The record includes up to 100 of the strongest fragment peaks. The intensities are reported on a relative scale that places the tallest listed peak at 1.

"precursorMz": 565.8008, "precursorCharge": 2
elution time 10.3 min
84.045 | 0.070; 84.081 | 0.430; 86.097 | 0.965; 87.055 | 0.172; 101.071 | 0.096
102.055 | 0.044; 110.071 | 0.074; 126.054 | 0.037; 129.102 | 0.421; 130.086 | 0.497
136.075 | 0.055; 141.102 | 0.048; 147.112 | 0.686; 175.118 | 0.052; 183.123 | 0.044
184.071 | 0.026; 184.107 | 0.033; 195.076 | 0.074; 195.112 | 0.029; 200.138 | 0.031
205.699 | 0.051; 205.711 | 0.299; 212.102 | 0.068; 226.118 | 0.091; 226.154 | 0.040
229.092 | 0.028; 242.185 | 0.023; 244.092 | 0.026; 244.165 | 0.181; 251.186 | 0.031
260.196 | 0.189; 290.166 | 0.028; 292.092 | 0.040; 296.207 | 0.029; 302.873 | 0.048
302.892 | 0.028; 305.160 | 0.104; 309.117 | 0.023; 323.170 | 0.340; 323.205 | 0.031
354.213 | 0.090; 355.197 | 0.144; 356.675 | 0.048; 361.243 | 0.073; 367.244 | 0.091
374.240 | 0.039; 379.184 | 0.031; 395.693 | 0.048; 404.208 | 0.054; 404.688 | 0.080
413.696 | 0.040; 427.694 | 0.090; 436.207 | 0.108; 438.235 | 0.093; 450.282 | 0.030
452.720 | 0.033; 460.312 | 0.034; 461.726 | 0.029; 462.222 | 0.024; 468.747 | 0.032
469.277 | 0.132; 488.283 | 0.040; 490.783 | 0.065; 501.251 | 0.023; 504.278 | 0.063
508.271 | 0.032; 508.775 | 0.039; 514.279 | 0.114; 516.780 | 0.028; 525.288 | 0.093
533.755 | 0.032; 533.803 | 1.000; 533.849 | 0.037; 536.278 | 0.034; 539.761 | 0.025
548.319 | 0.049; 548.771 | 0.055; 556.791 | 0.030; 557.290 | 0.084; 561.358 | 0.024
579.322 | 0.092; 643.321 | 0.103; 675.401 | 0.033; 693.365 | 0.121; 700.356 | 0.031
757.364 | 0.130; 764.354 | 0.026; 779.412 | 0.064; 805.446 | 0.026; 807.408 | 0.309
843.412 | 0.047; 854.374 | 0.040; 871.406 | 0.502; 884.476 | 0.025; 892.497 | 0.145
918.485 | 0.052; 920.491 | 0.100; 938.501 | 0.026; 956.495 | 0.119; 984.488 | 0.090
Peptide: (+26.02)-RLAM(+15.99)ENNIK
Probability: 85%
Other contenders: none in contention
Calculated mass: 1129.5914 Da
Precursor mass error: -3.8 ppm
Matched intensity: 64%
Bonds covered: 8 of 8
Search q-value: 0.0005
Taxon: Mus musculus
Measured neutral mass: 1129.587 Da
Residues whose order the peaks leave open: none
Fragment matches:
147.112 y1
260.196 y2
374.240 y3
488.283 y4
764.354 y6
183.123 b1
296.207 b2
367.244 b3
514.279 b4
643.321 b5
757.364 b6
379.184 b6++
871.406 b7
436.207 b7++
984.488 b8
129.102 y1-H2O
130.086 y1-NH3
242.185 y2-H2O
700.356 y6-CH4SO
884.476 y8-CH4SO
450.282 b4-CH4SO
579.322 b5-CH4SO
693.365 b6-CH4SO
807.408 b7-CH4SO
854.374 b7-NH3
427.694 b7-NH3++
920.491 b8-CH4SO
843.412 a7
956.495 a8
533.803 precursor-CH4SO++
556.791 precursor-H2O++
557.290 precursor-NH3++
84.045 immonium E-H2O
84.081 immonium K-NH3
86.097 immonium L/I
87.055 immonium N
102.055 immonium E

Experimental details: Organism: Mus musculus. Conditions of this sample: treatment: anti-DBT antibody pull-down. The enzyme used for digestion was trypsin. Instrument: Q Exactive, HCD.